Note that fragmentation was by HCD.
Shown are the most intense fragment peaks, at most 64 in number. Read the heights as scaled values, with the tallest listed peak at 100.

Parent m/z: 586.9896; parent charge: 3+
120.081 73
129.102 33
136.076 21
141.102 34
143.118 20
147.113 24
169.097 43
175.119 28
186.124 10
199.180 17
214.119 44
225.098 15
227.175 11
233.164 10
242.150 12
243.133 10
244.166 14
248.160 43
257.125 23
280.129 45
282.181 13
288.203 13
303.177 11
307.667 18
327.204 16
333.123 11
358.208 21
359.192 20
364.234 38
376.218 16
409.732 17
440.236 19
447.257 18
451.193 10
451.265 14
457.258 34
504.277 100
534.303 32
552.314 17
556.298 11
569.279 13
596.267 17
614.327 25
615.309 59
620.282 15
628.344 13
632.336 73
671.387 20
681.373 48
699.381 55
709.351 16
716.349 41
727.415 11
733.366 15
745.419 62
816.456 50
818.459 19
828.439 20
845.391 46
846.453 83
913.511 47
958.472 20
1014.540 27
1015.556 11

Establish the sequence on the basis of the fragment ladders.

The precursor ion at m/z 586.9896 carries charge 3+, so its neutral mass is 1757.947 Da.

y ladder, starting at 19.018 for water plus a proton, read from the C-terminus:
y1 147.113: +128.095 = K
y2 248.160: +101.047 = T
y3 376.218: +128.058 = Q
y4 447.257: +71.039 = A
y5 504.277: +57.020 = G
y6 632.336: +128.059 = Q
y7 745.419: +113.083 = L/I
y8 816.456: +71.037 = A
y9 913.511: +97.055 = P
What is left from the last y ion to MH+: 845.44 = an unassigned stretch

b series (read from the N-terminus; start 1.007, a proton):
b2 227.175: +226.168 = a gap consistent with L/I + L/I
b3 364.234: +137.059 = H
b4 451.265: +87.031 = S
b5 552.314: +101.049 = T
b6 699.381: +147.067 = F
b7 846.453: +147.072 = F
b9 1014.540: +168.087 = possibly A + P (order not shown)

Combined: <gap 226.168>HSTFFPALQGAQTK. These steps give only the mass of each gap. Read L as L or I.

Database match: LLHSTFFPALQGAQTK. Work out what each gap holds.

The gap of 226.168 is LL, calculated 226.168.
Peptide mass: 1757.946 Da (calculated).

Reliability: 0.99
Peaks accounted for:
147.11,y1
248.16,y2
376.22,y3
447.26,y4
504.28,y5
632.34,y6
745.42,y7
816.46,y8
913.51,y9
457.26,y9++
227.18,b2
364.23,b3
451.27,b4
552.31,b5
699.38,b6
846.45,b7
1014.54,b9
628.34,b11++
129.10,y1-H2O
358.21,y3-H2O
359.19,y3-NH3
614.33,y6-H2O
615.31,y6-NH3
307.67,y6-H2O++
727.42,y7-H2O
534.30,b5-H2O
681.37,b6-H2O
828.44,b7-H2O
199.18,a2
671.39,a6
818.46,a7
141.10,int(PA-CO)
169.10,int(PA)
225.10,int(HS)
242.15,int(LQ)
257.13,int(QGA)
282.18,int(PAL)
120.08,immonium F